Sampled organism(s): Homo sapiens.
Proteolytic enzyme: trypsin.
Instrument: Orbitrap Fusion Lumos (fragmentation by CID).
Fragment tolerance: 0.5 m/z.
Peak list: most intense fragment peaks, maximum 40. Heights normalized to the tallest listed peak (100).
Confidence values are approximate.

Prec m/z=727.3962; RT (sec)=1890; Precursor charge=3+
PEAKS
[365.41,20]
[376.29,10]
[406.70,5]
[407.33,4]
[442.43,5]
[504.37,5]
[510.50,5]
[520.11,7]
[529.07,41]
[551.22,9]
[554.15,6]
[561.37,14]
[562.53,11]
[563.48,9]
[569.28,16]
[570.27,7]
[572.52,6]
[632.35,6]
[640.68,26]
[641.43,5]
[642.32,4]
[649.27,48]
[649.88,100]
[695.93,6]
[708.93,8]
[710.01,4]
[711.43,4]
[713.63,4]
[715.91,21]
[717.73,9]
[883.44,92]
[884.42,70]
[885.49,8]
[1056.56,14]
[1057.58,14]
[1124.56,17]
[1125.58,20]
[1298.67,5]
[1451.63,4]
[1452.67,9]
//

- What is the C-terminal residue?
  K = lysine.

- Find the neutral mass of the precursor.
  (m/z − 1.00728) × 3 = 2179.167 Da.

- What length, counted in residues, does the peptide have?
  Length: 18 residues.

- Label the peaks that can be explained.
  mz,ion
376.29,y(1)
504.37,y(2)
561.37,y(3)
632.35,y(4)
365.41,y(5)^2+
1056.56,y(8)
529.07,y(8)^2+
572.52,y(9)^2+
649.27,y(11)^2+
713.63,y(13)^2+
641.43,b(4)
406.70,b(6)^2+
883.44,b(7)
1124.56,b(10)
1451.63,b(13)
711.43,y(5)-H2O
1125.58,y(9)-H2O
510.50,b(9)-H2O^2+

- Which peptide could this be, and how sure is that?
  (+229.16)-PSQVNGAPGSPTEPAGQK(+229.16), probability 99%

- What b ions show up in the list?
  b4, b6, b7, b10 and b13.